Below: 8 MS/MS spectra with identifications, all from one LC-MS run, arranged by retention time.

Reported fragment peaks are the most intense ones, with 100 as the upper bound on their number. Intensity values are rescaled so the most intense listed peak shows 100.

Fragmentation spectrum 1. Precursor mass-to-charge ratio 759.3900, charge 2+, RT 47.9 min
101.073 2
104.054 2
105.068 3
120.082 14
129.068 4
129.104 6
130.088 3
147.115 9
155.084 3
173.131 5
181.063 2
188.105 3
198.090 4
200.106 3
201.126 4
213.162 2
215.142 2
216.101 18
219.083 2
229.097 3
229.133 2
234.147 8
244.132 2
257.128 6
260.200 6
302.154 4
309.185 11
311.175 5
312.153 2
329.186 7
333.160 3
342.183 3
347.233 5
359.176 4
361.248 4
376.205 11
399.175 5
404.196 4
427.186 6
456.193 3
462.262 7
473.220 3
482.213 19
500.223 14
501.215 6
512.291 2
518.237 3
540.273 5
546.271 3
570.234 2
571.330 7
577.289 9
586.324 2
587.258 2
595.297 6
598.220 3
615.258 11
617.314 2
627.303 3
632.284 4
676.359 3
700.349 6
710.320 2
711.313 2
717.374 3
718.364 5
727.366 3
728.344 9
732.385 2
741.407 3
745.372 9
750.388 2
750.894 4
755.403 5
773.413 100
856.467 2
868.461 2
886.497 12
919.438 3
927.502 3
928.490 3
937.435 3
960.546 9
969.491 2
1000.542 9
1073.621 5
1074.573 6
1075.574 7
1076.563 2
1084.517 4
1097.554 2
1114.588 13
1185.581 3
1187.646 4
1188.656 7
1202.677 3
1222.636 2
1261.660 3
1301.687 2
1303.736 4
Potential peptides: {"AGAGFNNIPVDDLSK": "confident"}
Precursor mass error: +8.7 ppm
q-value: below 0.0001
Peak identities: 773.413 -> y7; 120.082 -> imm F; 1114.588 -> y10; 886.497 -> y8; 376.205 -> a5; 615.258 -> b7-NH3; 1000.542 -> y9; 728.344 -> b8-NH3; 147.115 -> y1; 745.372 -> b8; 577.289 -> y5; 234.147 -> y2; 462.262 -> y4; 257.128 -> b4; 427.186 -> internal-PVDD; 501.215 -> b6-NH3; 129.104 -> y1-H2O; 540.273 -> internal-PVDDL; 347.233 -> y3; 173.131 -> internal-LS-CO; 755.403 -> y7-H2O; 404.196 -> b5; 201.126 -> internal-LS; 750.894 -> precursor-H2O 2+ M+1; 129.068 -> b2; 632.284 -> b7; 130.088 -> y1-NH3; 717.374 -> a8; 627.303 -> internal-PVDDLS; 676.359 -> y6; 1261.660 -> y11; 727.366 -> b8-H2O; 518.237 -> b6; 229.097 -> internal-NN; 200.106 -> b3; 333.160 -> internal-GAGF; 342.183 -> internal-NNI; 229.133 -> a4; 750.388 -> precursor-H2O 2+; 101.073 -> a2; 1097.554 -> y10-NH3

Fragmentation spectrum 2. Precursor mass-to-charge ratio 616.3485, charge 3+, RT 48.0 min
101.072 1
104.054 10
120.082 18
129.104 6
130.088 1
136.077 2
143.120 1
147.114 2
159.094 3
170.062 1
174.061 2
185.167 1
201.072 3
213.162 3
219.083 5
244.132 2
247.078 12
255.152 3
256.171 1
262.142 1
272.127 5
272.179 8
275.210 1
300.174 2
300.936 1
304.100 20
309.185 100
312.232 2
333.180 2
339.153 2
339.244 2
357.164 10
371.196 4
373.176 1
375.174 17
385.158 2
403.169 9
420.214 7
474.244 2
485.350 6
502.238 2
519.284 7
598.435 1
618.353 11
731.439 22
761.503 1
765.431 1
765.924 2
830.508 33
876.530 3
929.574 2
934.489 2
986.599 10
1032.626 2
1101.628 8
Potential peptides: {"WIQTQSAGVDYLPLKK": "fairly confident"}
Precursor mass error: +13.4 ppm
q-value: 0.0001
Peak identities: 272.179 -> a2; 129.104 -> y1-H2O; 485.350 -> y4; 159.094 -> imm W; 876.530 -> y7; 300.174 -> b2; 147.114 -> y1; 765.924 -> y14-NH3 2+; 1032.626 -> y9; 136.077 -> imm Y; 761.503 -> y6; 765.431 -> y14-H2O 2+; 598.435 -> y5; 275.210 -> y2; 130.088 -> y1-NH3; 101.072 -> imm Q

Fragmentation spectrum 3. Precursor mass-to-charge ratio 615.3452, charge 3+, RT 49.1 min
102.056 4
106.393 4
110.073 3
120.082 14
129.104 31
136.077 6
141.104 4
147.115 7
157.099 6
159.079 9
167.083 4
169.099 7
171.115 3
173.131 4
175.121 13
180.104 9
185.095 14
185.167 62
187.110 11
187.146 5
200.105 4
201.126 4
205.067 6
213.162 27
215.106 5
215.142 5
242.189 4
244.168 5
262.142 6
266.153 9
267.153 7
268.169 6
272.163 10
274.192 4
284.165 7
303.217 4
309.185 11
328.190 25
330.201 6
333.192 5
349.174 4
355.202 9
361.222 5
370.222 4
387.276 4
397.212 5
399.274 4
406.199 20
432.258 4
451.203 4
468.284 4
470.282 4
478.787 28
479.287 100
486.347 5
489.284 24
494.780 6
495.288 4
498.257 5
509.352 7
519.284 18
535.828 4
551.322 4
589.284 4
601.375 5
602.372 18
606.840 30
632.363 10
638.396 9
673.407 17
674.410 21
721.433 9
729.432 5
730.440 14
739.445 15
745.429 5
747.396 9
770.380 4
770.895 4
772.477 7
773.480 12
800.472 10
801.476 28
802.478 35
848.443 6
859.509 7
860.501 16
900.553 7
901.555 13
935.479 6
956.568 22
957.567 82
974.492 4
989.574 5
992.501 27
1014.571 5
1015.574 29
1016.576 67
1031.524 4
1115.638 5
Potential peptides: {"KLPAVETLGSTDIIGSDK": "fairly confident"}
Precursor mass error: +10.8 ppm
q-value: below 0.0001
Peak identities: 129.104 -> y1-H2O; 606.840 -> b12 2+; 992.501 -> y10; 406.199 -> y4; 519.284 -> y5; 739.445 -> b7; 632.363 -> y6; 721.433 -> b7-H2O; 747.396 -> y7; 638.396 -> b6; 147.115 -> y1; 509.352 -> b5; 935.479 -> y9; 848.443 -> y8; 262.142 -> y2; 361.222 -> b7-H2O 2+; 349.174 -> y3; 974.492 -> y10-H2O; 370.222 -> b7 2+; 242.189 -> b2; 102.056 -> imm E
Probably co-isolated: TGIPSVALGVASR [z=2] - 159.079 -> b2; 175.121 -> y1; 272.163 -> b3; 333.192 -> y3; 432.258 -> y4; 489.284 -> y5; 602.372 -> y6; 673.407 -> y7; 772.477 -> y8; 859.509 -> y9; 956.568 -> y10

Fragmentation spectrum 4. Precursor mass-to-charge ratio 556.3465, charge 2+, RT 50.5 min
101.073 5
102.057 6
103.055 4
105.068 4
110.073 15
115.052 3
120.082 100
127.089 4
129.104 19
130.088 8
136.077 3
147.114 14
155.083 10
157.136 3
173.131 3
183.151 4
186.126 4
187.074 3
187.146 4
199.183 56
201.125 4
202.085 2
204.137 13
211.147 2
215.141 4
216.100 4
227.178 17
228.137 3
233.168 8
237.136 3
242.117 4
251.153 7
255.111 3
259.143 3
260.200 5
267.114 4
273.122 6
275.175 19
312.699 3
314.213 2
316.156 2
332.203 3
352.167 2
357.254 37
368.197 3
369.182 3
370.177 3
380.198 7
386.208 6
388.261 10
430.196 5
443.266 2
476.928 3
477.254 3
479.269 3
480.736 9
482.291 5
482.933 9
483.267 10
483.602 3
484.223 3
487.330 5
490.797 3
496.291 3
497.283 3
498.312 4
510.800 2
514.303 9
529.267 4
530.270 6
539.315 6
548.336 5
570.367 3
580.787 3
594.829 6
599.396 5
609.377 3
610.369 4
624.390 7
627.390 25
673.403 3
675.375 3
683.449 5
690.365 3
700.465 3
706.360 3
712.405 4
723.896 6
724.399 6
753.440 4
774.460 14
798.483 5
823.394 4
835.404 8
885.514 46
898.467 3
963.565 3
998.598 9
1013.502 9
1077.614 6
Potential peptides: {"ILSDLNVPLK": "confident"}
Precursor mass error: +12.2 ppm
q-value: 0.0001
Peak identities: 199.183 -> a2; 885.514 -> y8; 357.254 -> y3; 129.104 -> y1-H2O; 227.178 -> b2; 147.114 -> y1; 998.598 -> y9; 130.088 -> y1-NH3; 683.449 -> y6; 798.483 -> y7; 260.200 -> y2; 430.196 -> internal-SDLN; 570.367 -> y5; 490.797 -> y9-H2O 2+; 316.156 -> internal-LSD; 314.213 -> b3
Probably co-isolated: KLNSAIFPGSQGGPLEHVIAGK [z=4] - 204.137 -> y2; 275.175 -> y3; 388.261 -> y4; 443.266 -> b4; 487.330 -> y5; 514.303 -> b5; 624.390 -> y6; 627.390 -> b6; 774.460 -> b7; 1077.614 -> y11

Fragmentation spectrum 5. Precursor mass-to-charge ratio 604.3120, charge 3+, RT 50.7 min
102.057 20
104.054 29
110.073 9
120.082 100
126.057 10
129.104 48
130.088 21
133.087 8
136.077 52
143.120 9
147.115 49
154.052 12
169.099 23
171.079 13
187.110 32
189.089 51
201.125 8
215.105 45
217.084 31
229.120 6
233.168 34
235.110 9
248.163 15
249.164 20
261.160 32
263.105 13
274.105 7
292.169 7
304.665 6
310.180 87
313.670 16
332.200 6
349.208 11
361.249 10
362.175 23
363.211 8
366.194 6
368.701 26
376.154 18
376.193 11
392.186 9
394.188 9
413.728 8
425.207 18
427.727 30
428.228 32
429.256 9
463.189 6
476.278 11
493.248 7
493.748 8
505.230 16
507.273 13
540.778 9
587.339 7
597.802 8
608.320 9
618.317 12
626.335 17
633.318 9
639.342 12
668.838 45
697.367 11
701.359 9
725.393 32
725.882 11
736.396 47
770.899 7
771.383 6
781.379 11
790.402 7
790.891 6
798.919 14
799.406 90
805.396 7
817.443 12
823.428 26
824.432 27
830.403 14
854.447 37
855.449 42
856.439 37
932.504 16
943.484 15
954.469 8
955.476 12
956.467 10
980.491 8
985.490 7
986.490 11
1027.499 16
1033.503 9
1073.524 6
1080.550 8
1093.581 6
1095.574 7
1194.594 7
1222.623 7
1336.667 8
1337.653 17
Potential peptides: {"VDFIAANHIEYIDYK": "confident"}
Precursor mass error: +11.3 ppm
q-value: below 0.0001
Peak identities: 120.082 -> imm F; 310.180 -> y2; 136.077 -> imm Y; 147.115 -> y1; 129.104 -> y1-H2O; 215.105 -> b2; 668.838 -> y11 2+; 187.110 -> a2; 362.175 -> b3; 130.088 -> y1-NH3; 102.057 -> imm E; 425.207 -> y3; 943.484 -> y7; 798.919 -> y13 2+; 830.403 -> y6; 376.193 -> internal-DFI; 110.073 -> imm H; 701.359 -> y5; 633.318 -> y10 2+; 392.186 -> internal-YID; 540.778 -> y8 2+; 394.188 -> internal-AANH; 597.802 -> y9 2+; 1080.550 -> y8; 1336.667 -> y11; 292.169 -> y2-H2O; 790.402 -> y13-NH3 2+; 1194.594 -> y9; 332.200 -> internal-FIA
Probably co-isolated: SEGFIRDVEYIEDNK [z=3] - 217.084 -> b2; 261.160 -> y2; 274.105 -> b3; 505.230 -> y4; 618.317 -> y5; 781.379 -> y6; 805.396 -> b7; 1033.503 -> b9

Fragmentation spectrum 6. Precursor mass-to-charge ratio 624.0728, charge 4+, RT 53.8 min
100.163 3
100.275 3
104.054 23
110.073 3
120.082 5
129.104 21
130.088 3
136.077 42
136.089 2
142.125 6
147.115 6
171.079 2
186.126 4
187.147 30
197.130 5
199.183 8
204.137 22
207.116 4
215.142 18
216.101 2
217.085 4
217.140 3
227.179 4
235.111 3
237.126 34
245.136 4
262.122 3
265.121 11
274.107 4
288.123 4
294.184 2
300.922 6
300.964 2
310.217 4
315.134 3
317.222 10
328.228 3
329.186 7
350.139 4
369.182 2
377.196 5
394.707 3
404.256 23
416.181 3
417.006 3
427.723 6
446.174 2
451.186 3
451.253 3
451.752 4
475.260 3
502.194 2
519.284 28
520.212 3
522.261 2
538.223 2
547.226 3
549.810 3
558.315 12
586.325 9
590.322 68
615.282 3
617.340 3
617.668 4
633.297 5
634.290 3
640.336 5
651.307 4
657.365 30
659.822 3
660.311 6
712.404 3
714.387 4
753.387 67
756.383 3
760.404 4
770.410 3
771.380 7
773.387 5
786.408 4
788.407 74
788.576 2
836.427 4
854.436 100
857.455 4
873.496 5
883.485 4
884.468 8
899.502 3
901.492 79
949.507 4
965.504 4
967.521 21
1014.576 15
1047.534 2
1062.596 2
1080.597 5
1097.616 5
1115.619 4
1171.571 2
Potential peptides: {"ITDAYSTNHNLHNLLLDTYFK": "fairly confident"}
Precursor mass error: +11.4 ppm
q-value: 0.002
Peak identities: 854.436 -> b15 2+; 136.077 -> imm Y; 187.147 -> a2; 129.104 -> y1-H2O; 215.142 -> b2; 147.115 -> y1; 120.082 -> imm F; 197.130 -> b2-H2O; 633.297 -> b6-H2O; 965.504 -> y16 2+; 350.139 -> internal-DAY; 288.123 -> internal-TDA; 651.307 -> b6; 786.408 -> y6; 899.502 -> y7; 451.186 -> internal-TDAY; 130.088 -> y1-NH3; 110.073 -> imm H; 294.184 -> y2
Probably co-isolated: KLTNEAMLITYADSLGK [z=3] - 204.137 -> y2; 317.222 -> y3; 404.256 -> y4; 519.284 -> y5; 586.325 -> b5; 590.322 -> y6; 657.365 -> b6; 753.387 -> y7; 788.407 -> b7; 901.492 -> b8; 967.521 -> y9; 1014.576 -> b9; 1115.619 -> b10

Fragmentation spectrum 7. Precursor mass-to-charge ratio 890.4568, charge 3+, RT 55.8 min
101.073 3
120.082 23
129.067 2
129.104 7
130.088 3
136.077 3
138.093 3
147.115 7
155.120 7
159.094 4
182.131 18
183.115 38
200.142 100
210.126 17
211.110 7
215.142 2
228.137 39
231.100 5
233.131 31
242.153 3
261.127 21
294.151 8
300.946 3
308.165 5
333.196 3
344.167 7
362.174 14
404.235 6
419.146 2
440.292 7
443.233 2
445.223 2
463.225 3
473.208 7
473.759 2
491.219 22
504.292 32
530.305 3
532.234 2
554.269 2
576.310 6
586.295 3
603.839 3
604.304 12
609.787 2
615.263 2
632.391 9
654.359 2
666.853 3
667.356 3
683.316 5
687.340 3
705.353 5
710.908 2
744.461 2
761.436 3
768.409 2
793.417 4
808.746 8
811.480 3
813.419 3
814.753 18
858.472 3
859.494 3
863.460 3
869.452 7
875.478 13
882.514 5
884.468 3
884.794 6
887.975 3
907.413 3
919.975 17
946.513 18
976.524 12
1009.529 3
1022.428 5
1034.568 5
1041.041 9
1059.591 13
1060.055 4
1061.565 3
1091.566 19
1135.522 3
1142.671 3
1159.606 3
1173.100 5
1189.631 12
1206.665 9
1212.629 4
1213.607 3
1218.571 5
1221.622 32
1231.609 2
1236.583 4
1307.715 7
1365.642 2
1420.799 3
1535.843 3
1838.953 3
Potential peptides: {"QVPYTEITSDDLTFLANEKPIM[Oxidation]K": "fairly confident"}
Precursor mass error: +6.7 ppm
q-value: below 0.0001
Peak identities: 200.142 -> a2; 228.137 -> b2; 1221.622 -> y21 2+; 504.292 -> y4; 233.131 -> internal-PY-CO; 120.082 -> imm F; 491.219 -> internal-PYTE; 261.127 -> internal-PY; 1091.566 -> y19 2+; 814.753 -> y21 3+; 946.513 -> y8; 210.126 -> b2-H2O; 919.975 -> y16 2+; 362.174 -> internal-PYT; 1059.591 -> y9; 875.478 -> y7; 604.304 -> internal-PYTEI; 976.524 -> y17 2+; 1189.631 -> y10-NH3; 1206.665 -> y10; 632.391 -> y5; 1041.041 -> y18 2+; 294.151 -> y2; 440.292 -> y4-CH4SO; 869.452 -> y15 2+; 344.167 -> internal-PYT-H2O; 1307.715 -> y11; 211.110 -> b2-NH3; 147.115 -> y1; 129.104 -> y1-H2O; 884.794 -> precursor-NH3 3+; 705.353 -> internal-PYTEIT; 308.165 -> b3-NH3; 882.514 -> y8-CH4SO; 1173.100 -> y20 2+; 231.100 -> internal-TE; 1212.629 -> y21-H2O 2+; 530.305 -> y9 2+; 1838.953 -> y16; 761.436 -> y6; 136.077 -> imm Y; 884.468 -> precursor-H2O 3+; 887.975 -> y16-CH4SO 2+; 101.073 -> a1; 811.480 -> y7-CH4SO; 813.419 -> b7-H2O; 1420.799 -> y12; 1535.843 -> y13; 1142.671 -> y10-CH4SO; 603.839 -> y10 2+; 130.088 -> y1-NH3; 768.409 -> y13 2+; 473.759 -> y8 2+; 654.359 -> y11 2+; 710.908 -> y12 2+; 419.146 -> internal-TSDD; 215.142 -> internal-IT; 443.233 -> internal-ANEK

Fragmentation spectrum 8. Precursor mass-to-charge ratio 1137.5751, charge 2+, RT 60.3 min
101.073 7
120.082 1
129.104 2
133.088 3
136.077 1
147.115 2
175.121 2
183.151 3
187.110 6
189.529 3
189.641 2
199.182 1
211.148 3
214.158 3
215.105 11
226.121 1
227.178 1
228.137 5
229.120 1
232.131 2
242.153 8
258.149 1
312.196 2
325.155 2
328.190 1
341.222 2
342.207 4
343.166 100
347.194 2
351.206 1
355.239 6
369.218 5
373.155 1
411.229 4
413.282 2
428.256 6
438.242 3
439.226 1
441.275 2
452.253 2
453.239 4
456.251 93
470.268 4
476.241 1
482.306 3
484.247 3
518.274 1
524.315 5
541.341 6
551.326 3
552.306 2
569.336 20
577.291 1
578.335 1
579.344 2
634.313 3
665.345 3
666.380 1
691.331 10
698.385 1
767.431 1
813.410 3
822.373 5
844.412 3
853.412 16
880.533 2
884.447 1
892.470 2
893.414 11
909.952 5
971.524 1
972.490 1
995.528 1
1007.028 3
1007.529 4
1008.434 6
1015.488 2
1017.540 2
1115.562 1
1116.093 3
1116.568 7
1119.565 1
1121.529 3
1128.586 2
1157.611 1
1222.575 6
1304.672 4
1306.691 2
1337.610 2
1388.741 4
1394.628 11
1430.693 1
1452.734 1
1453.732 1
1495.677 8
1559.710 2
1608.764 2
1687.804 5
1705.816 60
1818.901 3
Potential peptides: {"DVQLLPLTGDTLDAMGGTEAEK": "confident"}
Precursor mass error: +11.4 ppm
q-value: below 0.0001
Peak identities: 343.166 -> b3; 456.251 -> b4; 1705.816 -> y17; 569.336 -> b5; 853.412 -> y17 2+; 1394.628 -> y14; 893.414 -> y9; 215.105 -> b2; 691.331 -> y7; 1495.677 -> y15; 242.153 -> internal-QL; 101.073 -> imm Q; 428.256 -> a4; 187.110 -> a2; 1008.434 -> y10; 1222.575 -> y12; 541.341 -> a5; 355.239 -> internal-QLL; 369.218 -> internal-PLTG; 822.373 -> y8; 909.952 -> y18 2+; 1687.804 -> y17-H2O; 228.137 -> internal-VQ; 1121.529 -> y11; 844.412 -> y17-H2O 2+; 484.247 -> internal-PLTGD; 551.326 -> b5-H2O; 214.158 -> internal-QL-CO; 1818.901 -> y18; 211.148 -> internal-LP; 438.242 -> b4-H2O; 634.313 -> y6; 183.151 -> internal-LP-CO; 552.306 -> b5-NH3; 1337.610 -> y13; 341.222 -> internal-VQL; 325.155 -> b3-H2O; 147.115 -> y1; 347.194 -> y3; 129.104 -> y1-H2O; 1608.764 -> y16; 312.196 -> internal-PLT; 229.120 -> internal-LD; 227.178 -> internal-LL; 476.241 -> y4; 199.182 -> internal-LL-CO; 577.291 -> y5; 439.226 -> b4-NH3; 258.149 -> y2-H2O

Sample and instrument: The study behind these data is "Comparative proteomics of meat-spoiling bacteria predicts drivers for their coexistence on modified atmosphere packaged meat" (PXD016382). Conditions of this sample: material: bacterial cells; medium: meat simulation medium; time: exponential growth phase. Proteins were cut into peptides with trypsin. Instrument: Q Exactive HF-X (fragmentation by HCD).